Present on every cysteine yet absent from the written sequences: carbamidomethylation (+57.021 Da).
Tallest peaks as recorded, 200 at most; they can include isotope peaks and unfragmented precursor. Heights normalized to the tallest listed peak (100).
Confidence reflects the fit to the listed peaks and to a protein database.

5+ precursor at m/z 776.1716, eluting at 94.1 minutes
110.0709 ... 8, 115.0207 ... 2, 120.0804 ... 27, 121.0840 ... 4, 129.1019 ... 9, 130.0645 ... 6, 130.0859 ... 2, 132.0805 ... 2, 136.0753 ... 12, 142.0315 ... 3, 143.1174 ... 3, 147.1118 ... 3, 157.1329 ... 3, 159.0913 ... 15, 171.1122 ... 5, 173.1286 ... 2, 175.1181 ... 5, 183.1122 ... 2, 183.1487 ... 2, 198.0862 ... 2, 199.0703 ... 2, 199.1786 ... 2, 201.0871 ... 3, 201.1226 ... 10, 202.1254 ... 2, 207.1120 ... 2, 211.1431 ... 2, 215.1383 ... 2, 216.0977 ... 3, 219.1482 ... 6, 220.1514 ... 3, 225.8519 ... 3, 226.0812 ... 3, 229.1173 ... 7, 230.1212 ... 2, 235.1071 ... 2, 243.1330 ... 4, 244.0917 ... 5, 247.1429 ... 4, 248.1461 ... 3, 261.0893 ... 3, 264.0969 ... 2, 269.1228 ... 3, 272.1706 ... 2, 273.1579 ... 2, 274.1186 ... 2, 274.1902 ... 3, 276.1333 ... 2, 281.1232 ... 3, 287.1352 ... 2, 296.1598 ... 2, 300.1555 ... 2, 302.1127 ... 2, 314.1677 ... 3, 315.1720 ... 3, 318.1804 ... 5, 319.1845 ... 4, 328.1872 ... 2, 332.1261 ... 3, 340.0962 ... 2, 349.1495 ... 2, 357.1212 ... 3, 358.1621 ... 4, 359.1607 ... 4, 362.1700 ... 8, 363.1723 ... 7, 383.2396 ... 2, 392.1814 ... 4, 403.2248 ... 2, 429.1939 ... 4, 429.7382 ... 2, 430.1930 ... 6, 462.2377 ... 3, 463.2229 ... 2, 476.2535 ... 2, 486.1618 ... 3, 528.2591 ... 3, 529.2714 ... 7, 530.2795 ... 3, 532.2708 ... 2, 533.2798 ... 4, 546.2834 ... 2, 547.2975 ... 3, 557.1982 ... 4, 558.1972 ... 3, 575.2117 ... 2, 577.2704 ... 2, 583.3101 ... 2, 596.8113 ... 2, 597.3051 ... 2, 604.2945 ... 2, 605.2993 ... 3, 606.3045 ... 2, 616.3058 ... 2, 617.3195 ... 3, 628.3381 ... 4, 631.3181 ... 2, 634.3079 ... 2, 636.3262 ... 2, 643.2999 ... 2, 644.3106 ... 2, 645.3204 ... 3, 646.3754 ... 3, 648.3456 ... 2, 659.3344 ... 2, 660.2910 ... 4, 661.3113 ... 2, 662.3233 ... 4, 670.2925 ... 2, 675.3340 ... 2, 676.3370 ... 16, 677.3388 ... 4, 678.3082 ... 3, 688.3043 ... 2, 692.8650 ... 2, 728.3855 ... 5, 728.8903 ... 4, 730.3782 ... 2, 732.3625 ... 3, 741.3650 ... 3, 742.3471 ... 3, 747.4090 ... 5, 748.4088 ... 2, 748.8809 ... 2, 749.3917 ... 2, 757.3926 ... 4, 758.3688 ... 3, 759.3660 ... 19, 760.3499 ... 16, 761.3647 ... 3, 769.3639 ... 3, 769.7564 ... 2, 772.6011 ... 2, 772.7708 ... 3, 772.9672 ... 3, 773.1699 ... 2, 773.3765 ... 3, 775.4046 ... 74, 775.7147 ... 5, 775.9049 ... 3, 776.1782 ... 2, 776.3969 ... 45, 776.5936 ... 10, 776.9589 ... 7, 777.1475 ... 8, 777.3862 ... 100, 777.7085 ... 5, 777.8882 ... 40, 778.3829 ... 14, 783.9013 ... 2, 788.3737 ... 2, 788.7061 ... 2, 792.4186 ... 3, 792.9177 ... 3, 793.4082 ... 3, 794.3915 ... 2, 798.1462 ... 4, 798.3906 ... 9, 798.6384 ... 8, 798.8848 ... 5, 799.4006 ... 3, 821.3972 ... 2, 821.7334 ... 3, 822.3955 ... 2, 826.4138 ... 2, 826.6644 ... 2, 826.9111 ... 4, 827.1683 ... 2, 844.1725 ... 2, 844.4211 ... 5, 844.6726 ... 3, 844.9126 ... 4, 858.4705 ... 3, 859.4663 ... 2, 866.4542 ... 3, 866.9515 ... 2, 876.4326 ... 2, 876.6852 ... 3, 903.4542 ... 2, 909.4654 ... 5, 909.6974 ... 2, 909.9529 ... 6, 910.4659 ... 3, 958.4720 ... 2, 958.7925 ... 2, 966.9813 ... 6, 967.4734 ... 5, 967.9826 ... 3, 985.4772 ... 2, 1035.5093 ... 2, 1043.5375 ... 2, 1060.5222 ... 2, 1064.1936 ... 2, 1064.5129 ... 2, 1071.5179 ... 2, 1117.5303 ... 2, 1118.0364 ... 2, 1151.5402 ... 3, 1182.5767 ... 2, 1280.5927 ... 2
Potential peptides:
  ENMEAISPLKNGMVEDWDSFQAILDHTYKMHVK: 90%
Precursor error: -2.7 ppm
Matched intensity: 20%
Cleavages seen: 17 of 32
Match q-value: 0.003
Observed mass: 3875.822 Da
Residues whose order the peaks leave open: E1-N2, M3-A5, S7-L9, K10-M13, D16-W17, S19-F20, L24-D25, H26-T27, Y28-M30, H31-V32
Peak identities: F immonium = 120.0804; W immonium = 159.0913; Y immonium = 136.0753; y1-H2O = 129.1019; H immonium = 110.0709; y16(2+) = 966.9813; y15(2+) = 909.4654; y12(2+) = 728.3855; b2 = 244.0917; y12(2+) iso1 = 728.8903; F immonium iso1 = 121.0840; b5-H2O = 557.1982; y1 = 147.1118; b3-H2O = 357.1212; y13(2+) iso1 = 792.9177; y13(2+) = 792.4186; internal-EAI = 314.1677; parent-NH3(5+) = 772.7708; b11-H2O(2+) = 605.2993; b4-H2O = 486.1618; parent-NH3(5+) iso1 = 772.9672; internal-MEA = 332.1261; a2 = 216.0977; b2-H2O = 226.0812; parent-NH3(5+) iso3 = 773.3765; y20(3+) iso1 = 821.7334; b5-H2O iso1 = 558.1972; b6-H2O = 670.2925; y8 = 1043.5375; parent-NH3(5+) iso2 = 773.1699; y19(3+) = 788.3737; b15(2+) = 822.3955; y20(3+) = 821.3972; y18(2+) = 1117.5303; y6(2+) = 403.2248; y19(3+) iso1 = 788.7061; y11(2+) = 692.8650; b6 = 688.3043; y1-NH3 = 130.0859; b12-NH3(2+) = 634.3079; y10(2+) = 636.3262; internal-EAI-H2O = 296.1598; y18(2+) iso1 = 1118.0364; y13-NH3(2+) = 783.9013; y16-NH3(2+) = 958.4720; y3 = 383.2396; b9 = 985.4772; b5 = 575.2117

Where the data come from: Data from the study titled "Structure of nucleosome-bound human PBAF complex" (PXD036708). Source organism: Homo sapiens. Sample details: strain: Expi293F; material: purified recombinant PBAF complex bound to acetylated nucleosome; treatment: DSS cross-linking with ADP-BeF3. The protein sample was treated with trypsin for digestion. Fragmentation by HCD; spectra measured on Q Exactive.